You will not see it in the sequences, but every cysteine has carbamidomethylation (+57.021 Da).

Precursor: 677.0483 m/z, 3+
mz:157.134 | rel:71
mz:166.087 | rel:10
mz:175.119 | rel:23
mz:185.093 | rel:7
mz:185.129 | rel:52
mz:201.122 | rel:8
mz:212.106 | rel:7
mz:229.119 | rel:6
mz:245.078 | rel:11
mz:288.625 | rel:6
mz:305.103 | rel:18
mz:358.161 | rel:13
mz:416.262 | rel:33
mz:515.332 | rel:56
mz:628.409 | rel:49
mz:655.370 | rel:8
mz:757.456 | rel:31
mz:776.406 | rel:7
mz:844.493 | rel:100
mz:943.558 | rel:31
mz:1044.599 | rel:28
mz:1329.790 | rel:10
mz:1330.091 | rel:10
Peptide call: ALLDELQTTTVSELVQLR
P(correct): 99%
Mods: none | Mass error: +6.3 ppm | Protein match: Uncharacterized protein (SMACR_08016, A0A8S8ZWG8) | Location: 441-458 | Organism: Sordaria macrospora | Neutral mass: 2028.123 Da | Order not shown by the fragments: A1-L2, L3-L6, Q7-T9, Q16-L17
Fragment assignments: 157.134 = a2, 175.119 = y1, 185.129 = b2, 201.122 = int(TV), 229.119 = int(LD), 245.078 = int(DE), 358.161 = int(LDE), 416.262 = y3, 515.332 = y4, 628.409 = y5, 655.370 = b6, 757.456 = y6, 844.493 = y7, 943.558 = y8, 1044.599 = y9

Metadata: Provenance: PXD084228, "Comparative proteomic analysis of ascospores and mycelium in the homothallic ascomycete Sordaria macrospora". Sample from Sordaria macrospora. Sample conditions: genotype: wild type; medium: SWG medium. Proteolysis: trypsin. The instrument was Q Exactive HF, and the fragmentation method was HCD.